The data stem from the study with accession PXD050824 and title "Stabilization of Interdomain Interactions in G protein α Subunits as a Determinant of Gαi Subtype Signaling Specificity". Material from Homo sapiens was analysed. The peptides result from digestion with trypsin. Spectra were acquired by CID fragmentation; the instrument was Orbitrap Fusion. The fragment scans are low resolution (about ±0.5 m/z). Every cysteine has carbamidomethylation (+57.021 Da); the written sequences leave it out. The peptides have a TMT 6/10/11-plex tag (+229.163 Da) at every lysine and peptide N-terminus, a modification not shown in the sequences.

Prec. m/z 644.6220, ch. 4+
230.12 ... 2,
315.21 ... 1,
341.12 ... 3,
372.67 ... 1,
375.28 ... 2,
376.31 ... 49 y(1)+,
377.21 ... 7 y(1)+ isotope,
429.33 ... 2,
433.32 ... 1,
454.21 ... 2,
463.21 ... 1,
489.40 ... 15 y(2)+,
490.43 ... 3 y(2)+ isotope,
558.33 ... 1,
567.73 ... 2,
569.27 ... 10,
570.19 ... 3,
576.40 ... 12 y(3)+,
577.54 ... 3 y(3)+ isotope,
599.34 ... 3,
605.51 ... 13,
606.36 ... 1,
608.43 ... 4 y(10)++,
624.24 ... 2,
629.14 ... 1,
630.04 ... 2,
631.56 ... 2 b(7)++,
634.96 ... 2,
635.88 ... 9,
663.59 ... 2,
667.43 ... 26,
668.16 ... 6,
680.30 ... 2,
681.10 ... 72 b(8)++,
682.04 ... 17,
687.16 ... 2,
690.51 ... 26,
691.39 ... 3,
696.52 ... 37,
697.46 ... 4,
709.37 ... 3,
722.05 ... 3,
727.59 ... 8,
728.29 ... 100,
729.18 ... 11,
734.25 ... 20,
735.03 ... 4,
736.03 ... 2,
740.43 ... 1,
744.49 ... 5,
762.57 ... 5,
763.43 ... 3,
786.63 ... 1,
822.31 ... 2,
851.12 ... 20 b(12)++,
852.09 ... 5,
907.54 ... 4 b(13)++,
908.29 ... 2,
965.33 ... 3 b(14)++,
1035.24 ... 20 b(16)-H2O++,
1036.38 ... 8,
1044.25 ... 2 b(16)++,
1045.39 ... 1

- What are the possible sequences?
  KQGFDLNVPGGEIDASLK
Probability: 0.99

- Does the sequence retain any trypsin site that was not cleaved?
  Yes: after K1 (1 in all).